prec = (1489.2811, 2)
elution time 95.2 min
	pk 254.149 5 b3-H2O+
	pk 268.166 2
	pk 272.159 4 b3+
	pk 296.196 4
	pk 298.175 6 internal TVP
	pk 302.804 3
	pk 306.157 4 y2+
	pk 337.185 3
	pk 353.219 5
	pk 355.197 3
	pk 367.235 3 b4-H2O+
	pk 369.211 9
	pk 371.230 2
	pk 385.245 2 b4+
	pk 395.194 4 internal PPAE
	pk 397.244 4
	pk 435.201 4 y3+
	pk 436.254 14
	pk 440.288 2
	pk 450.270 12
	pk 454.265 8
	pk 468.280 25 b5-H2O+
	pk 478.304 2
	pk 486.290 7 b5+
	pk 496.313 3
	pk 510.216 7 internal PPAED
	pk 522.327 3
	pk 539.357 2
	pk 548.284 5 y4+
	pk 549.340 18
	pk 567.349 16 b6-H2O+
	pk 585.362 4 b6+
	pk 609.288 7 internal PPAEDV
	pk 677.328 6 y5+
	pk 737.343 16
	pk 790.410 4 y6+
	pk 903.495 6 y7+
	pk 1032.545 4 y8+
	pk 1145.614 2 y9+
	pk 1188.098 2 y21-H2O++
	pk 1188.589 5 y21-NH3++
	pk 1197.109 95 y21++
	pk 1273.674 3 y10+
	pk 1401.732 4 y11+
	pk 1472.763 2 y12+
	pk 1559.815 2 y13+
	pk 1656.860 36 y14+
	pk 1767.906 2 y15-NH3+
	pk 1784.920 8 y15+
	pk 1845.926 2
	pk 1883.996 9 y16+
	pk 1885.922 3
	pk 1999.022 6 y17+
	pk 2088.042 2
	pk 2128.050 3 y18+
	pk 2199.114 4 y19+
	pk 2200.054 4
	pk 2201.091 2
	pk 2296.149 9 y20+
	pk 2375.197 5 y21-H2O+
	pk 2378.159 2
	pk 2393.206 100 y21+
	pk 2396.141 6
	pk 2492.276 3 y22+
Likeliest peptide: VATLTVPPAEDVQPSAQQLELLELEMR, firm
PTMs: none
Molecular formula: C130H217N33O44S
Matched intensity: 76%
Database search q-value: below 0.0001
Protein match: Caspase activity and apoptosis inhibitor 1 (Caap1, Q8VDY9)
Residues the ladder does not order: V1-T3, M26-R27

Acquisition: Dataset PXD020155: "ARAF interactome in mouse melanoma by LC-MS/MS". Sample: Mus musculus. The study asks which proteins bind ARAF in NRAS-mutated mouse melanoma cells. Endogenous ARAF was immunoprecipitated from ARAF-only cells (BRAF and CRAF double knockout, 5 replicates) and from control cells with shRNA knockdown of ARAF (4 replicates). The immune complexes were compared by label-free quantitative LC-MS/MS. Sample conditions: strain: NRAS-mutated mouse melanoma cells; material: cultured melanoma cells; medium: HAM F-12 with 10% fetal bovine serum; extract: anti-ARAF immunoprecipitation, on-bead tryptic digest. Proteins were proteolysed with trypsin. Fragment spectra were generated by HCD and measured on Q Exactive HF-X.